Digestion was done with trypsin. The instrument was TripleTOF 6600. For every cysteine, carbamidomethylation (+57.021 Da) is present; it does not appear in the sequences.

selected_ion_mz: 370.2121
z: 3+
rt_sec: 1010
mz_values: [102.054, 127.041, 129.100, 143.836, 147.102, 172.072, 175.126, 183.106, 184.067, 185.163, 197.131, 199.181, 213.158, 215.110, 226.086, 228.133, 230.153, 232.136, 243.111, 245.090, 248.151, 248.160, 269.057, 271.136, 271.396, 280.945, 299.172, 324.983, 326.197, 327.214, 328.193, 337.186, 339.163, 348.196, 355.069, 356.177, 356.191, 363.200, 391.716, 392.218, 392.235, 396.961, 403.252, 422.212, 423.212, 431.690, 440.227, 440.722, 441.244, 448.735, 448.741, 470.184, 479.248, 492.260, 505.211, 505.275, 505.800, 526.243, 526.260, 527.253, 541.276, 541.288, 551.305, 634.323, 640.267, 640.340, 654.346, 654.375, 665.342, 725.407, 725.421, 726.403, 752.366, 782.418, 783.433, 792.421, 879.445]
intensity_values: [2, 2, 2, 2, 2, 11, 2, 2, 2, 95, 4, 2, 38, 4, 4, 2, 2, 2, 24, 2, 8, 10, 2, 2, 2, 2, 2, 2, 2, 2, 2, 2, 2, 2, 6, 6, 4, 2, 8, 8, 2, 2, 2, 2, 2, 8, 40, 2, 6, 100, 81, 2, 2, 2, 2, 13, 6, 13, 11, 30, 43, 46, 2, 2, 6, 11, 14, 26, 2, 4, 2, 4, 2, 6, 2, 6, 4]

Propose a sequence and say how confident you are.
VINGAITAHGR
Match probability: 99%

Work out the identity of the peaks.
a2 (185.163), y9++ (448.741), y5 (541.288), y4 (440.227), b2 (213.158), y6 (654.375), internal NGA (243.111), y10++ (505.275), internal NG (172.072), y8++ (391.716), y8++ 13C (392.218), y8 (782.418), y2-NH3 (215.110), internal INGA (356.191), y7 (725.407), y9-NH3 (879.445), internal IN (228.133), y2 (232.136), y5++ (271.136), b3 (327.214), y10+++ (337.186), y7++ (363.200), y4-NH3 (423.212), b6-NH3 (551.305), y8 13C (783.433)